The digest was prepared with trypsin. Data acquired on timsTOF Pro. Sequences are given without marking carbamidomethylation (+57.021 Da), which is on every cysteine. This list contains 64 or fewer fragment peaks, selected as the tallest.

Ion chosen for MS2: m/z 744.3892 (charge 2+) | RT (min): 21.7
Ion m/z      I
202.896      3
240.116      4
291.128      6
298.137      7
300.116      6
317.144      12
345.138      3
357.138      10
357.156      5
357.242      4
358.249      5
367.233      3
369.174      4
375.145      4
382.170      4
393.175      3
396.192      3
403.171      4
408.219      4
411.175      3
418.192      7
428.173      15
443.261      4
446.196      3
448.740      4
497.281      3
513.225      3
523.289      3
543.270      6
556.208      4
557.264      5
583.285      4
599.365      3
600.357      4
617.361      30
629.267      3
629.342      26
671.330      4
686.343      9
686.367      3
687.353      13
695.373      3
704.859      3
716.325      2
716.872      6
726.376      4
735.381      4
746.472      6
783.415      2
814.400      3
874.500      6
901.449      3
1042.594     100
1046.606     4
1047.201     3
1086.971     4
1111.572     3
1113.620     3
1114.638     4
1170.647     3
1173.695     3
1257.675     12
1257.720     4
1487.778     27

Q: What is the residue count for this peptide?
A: Residues: 14.

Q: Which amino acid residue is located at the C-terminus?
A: Residue: lysine (K).

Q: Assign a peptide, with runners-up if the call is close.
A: TESGAPAEKPYPLK
Chance of being right: 99%

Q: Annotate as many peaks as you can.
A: 357.24 = y3; 617.36 = y5; 874.50 = y7; 1042.59 = y9; 1113.62 = y10; 1170.65 = y11; 1257.68 = y12; 629.34 = y12^2+; 375.15 = b4; 671.33 = b13^2+; 300.12 = b3-H2O; 357.14 = b4-H2O; 428.17 = b5-H2O; 557.26 = b11-H2O^2+; 735.38 = parent-H2O^2+; 298.14 = internal PAE; 345.14 = internal ESGA; 369.17 = internal APAE; 686.34 = internal PAEKPY

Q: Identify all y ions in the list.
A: y3, y5, y7, y9, y10, y11 and y12.

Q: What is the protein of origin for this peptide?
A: Basic proline-rich protein (LOC113046465, A0A6P6JTS6, Carassius auratus), residues 881 to 894.